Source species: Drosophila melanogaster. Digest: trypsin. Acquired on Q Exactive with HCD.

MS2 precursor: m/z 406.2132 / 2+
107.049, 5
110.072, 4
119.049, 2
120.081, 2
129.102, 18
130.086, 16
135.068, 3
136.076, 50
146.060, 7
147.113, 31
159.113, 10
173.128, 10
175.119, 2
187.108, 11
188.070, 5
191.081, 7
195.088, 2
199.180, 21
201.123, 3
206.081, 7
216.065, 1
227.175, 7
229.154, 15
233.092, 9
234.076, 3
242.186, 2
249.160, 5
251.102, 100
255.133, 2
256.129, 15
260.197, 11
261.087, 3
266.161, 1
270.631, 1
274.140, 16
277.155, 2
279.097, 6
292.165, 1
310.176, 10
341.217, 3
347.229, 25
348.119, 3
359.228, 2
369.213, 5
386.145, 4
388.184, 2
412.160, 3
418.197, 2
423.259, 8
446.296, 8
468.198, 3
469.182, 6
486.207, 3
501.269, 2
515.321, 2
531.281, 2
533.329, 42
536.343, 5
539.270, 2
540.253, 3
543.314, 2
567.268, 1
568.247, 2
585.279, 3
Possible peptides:
1. DYSVSIK | 98%
Chemical formula: C36H58N8O13 | Monoisotopic mass: 810.4123 Da | Mass error: -0.6 ppm | Cleavages seen: 5 of 6 | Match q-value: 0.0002 | Order taken from the database: D1-Y2
What each peak is:
* 129.102 = y1-H2O
* 130.086 = y1-NH3
* 136.076 = imm(Y)
* 147.113 = y1
* 159.113 = internal SV-CO
* 173.128 = internal SI-CO
* 187.108 = internal SV
* 201.123 = internal SI
* 242.186 = y2-H2O
* 251.102 = a2
* 256.129 = internal SVS-H2O
* 260.197 = y2
* 261.087 = b2-H2O
* 274.140 = internal SVS
* 279.097 = b2
* 347.229 = y3
* 348.119 = b3-H2O
* 446.296 = y4
* 515.321 = y5-H2O
* 533.329 = y5